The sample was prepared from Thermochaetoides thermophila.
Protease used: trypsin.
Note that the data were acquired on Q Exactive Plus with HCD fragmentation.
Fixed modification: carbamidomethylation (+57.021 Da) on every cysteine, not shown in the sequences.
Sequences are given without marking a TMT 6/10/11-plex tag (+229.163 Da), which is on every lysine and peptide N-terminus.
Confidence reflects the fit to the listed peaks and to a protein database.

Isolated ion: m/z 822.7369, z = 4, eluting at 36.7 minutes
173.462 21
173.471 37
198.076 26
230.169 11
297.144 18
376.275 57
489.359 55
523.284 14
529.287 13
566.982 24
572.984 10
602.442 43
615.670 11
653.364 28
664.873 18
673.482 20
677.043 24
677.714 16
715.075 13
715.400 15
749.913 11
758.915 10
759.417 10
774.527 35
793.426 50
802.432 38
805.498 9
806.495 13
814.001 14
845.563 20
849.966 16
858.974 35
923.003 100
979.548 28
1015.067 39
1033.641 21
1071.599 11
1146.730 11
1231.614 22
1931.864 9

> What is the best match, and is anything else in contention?
KDELSPAETSSLQIAILSTATAILK (confident, 99%)

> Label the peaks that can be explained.
230.169: whole tag | 376.275: y1 | 489.359: y2 | 602.442: y3 | 664.873: b8^2+ | 673.482: y4 | 715.400: b9^2+ | 749.913: b10-18^2+ | 758.915: b10^2+ | 759.417: b10^2+ iso1 | 774.527: y5 | 793.426: b11-18^2+ | 802.432: b11^2+ | 845.563: y6 | 849.966: b12-18^2+ | 858.974: b12^2+ | 923.003: b13^2+ | 979.548: b14^2+ | 1015.067: b15^2+ | 1033.641: y8 | 1071.599: b16^2+ | 1146.730: y9